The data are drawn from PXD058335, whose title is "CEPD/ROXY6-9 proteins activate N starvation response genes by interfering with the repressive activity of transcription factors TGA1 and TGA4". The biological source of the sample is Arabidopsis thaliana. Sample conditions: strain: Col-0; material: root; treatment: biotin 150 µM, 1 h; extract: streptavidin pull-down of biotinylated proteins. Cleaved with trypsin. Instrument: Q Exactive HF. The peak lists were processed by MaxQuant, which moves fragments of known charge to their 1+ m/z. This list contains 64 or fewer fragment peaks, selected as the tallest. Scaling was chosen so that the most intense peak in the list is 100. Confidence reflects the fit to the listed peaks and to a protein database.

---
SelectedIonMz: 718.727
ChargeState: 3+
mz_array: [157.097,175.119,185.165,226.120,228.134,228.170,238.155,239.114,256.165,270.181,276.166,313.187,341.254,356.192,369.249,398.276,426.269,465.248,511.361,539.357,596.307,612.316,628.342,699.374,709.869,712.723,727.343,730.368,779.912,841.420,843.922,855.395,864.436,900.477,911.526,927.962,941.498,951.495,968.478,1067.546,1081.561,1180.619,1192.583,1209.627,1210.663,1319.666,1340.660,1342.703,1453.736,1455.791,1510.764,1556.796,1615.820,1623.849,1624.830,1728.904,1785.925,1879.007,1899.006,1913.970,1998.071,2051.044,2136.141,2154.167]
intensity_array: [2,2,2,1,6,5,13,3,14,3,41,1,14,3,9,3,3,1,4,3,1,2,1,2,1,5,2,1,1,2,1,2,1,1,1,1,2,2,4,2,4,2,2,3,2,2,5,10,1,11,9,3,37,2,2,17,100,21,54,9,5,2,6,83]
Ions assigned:
  175.119 y1
  276.166 y2
  730.368 y6
  628.342 y11 2+
  1342.703 y12
  1455.791 y13
  1615.820 y14
  1728.904 y15
  1785.925 y16
  1899.006 y17
  1998.071 y18
  157.097 b1
  256.165 b2
  369.249 b3
  426.269 b4
  539.357 b5
  270.181 b5 2+
  1879.007 b17
  941.498 y17-NH3 2+
  238.155 b2-H2O
  228.170 a2
  341.254 a3
  398.276 a4
  511.361 a5
  712.723 precursor-H2O 3+
  2154.167 precursor
  228.134 LN internal
Assignment: (fo)-KVLGLC(cam)LSAALNRPLEDTR
Conf.: good
Next best: K(fo)VLGLC(cam)LSAALNRPLEDTR - speculative
The fragments leave the site open.
Modified residues: formylation on the N-terminus and carbamidomethylation on C6
Elemental formula: C92H160N28O29S
Monoisotopic mass: 2153.1627 Da
Matched intensity: 83%
Order not shown by the fragments: A9-R13, P14-D17